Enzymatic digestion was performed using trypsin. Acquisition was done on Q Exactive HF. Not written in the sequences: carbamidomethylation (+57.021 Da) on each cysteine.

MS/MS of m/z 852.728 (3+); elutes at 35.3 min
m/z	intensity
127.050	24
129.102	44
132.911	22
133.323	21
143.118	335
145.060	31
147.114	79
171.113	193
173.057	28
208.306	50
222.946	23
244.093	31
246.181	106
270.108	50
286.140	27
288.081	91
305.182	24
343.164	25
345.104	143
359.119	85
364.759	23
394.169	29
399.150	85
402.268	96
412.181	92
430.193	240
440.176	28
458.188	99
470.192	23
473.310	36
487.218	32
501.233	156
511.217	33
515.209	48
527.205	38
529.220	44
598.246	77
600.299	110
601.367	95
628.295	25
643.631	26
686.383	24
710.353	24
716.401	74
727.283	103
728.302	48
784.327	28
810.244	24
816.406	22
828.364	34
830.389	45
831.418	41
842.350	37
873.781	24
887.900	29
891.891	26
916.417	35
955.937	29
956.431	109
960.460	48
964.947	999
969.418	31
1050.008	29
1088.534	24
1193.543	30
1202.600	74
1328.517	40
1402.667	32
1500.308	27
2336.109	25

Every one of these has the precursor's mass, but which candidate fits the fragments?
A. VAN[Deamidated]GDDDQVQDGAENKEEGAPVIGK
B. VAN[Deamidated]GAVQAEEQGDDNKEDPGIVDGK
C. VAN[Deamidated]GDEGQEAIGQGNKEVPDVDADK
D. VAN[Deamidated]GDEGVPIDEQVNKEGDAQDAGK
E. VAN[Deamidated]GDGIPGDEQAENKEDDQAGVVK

Best fit: E
The b and y ion matches total 7 for A, 5 for B, 7 for C, 7 for D and 22 for E.

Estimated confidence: 0.99
Assignments: [(129.102, "y1-H2O"), (143.118, "a2"), (145.060, "internal N[Deamidated]G-CO"), (147.114, "y1"), (171.113, "b2"), (173.057, "internal N[Deamidated]G"), (244.093, "internal EN"), (246.181, "y2"), (270.108, "internal PGD"), (286.140, "b3"), (288.081, "internal N[Deamidated]GD"), (343.164, "b4"), (345.104, "internal N[Deamidated]GDG"), (359.119, "internal DDQ"), (399.150, "internal PGDE"), (402.268, "y4"), (430.193, "a5"), (440.176, "b5-H2O"), (458.188, "b5"), (473.310, "y5"), (487.218, "a6"), (501.233, "internal ENKE"), (515.209, "b6"), (598.246, "internal PGDEQA"), (600.299, "a7"), (601.367, "y6"), (628.295, "b7"), (716.401, "y7"), (830.389, "y15 2+"), (831.418, "y8"), (887.900, "y16 2+"), (916.417, "y17 2+"), (955.937, "y18-H2O 2+"), (956.431, "y18-NH3 2+"), (960.460, "y9"), (964.947, "y18 2+"), (969.418, "b19-H2O 2+"), (1050.008, "y20 2+"), (1193.543, "y23 2+"), (1202.600, "y11"), (1402.667, "y13")]